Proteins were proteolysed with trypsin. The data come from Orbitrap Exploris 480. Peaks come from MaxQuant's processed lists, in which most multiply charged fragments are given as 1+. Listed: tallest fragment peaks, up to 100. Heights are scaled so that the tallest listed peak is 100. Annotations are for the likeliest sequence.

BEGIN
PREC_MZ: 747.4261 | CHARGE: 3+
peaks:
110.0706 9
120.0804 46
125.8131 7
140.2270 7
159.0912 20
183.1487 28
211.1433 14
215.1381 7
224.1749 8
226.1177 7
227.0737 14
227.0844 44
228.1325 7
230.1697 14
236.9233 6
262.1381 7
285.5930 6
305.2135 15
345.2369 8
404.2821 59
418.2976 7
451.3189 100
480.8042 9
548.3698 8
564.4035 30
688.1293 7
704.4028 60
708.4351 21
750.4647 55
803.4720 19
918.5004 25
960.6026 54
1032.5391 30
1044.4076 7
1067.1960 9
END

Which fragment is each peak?
- y1+ +K[TMTpro], 451.3189
- y2+ +I, 564.4035
- y4+ +GE, 750.4647
- y6+ +PI, 960.6026
- y6++, 480.8042
- b1+ +[TMTpro]-V, 404.2821
- b3+ +WN, 704.4028
- b4+ +V, 803.4720
- b5+ +D, 918.5004
- b6+ +N, 1032.5391
- internal-PI-CO, 183.1487
- internal-PI, 211.1433
- imm. F, 120.0804
- imm. W, 159.0912
- tag ion, 305.2135

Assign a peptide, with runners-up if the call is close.
[TMTpro]-VWNVDNFTPIGEIK[TMTpro], 99%

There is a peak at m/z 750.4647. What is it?
m/z 750.4647 represents y4+, namely the last 4 residues (GEIK), charge 1+.

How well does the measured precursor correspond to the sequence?
The m/z should be 747.4239 in theory, so the error is +3.0 ppm.

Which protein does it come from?
Kinesin-like protein KIF21B (Kif21b, F1M5N7), residues 1568 to 1581.

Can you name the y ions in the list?
y1, y2, y4 and y6.